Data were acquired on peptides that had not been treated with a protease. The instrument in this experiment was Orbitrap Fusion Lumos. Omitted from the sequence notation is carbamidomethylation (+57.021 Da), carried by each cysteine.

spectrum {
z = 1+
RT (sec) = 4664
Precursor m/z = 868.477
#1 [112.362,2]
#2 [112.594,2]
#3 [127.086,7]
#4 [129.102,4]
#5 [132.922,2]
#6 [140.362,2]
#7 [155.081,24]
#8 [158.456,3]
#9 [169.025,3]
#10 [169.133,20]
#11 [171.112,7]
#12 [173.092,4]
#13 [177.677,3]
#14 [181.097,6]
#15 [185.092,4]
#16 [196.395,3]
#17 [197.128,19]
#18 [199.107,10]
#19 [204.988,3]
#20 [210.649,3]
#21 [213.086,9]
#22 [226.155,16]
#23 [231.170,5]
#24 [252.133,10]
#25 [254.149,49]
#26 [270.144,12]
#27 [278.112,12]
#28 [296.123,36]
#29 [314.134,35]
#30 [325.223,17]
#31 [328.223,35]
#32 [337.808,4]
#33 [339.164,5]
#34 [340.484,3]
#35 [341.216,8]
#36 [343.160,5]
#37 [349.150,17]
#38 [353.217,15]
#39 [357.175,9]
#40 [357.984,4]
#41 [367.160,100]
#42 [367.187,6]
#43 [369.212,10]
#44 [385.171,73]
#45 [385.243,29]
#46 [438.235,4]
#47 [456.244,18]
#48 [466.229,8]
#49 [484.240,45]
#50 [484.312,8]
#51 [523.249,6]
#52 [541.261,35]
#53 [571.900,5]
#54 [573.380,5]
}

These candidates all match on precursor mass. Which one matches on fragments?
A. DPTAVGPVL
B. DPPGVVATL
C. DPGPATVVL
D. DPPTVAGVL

Option A.

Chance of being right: 99%
Assigned peaks:
  231.170 y(2)
  328.223 y(3)
  385.243 y(4)
  484.312 y(5)
  213.086 b(2)
  314.134 b(3)
  385.171 b(4)
  484.240 b(5)
  541.261 b(6)
  367.160 b(4)-H2O
  466.229 b(5)-H2O
  523.249 b(6)-H2O
  185.092 a(2)
  357.175 a(4)
  456.244 a(5)
  127.086 GP-CO internal
  155.081 GP internal
  169.133 PV-CO internal
  171.112 AV internal
  173.092 TA internal
  181.097 PT-H2O internal
  197.128 PV internal
  199.107 PT internal
  252.133 PTA-H2O internal
  254.149 VGP internal
  270.144 PTA internal
  353.217 VGPV internal
  369.212 PTAV internal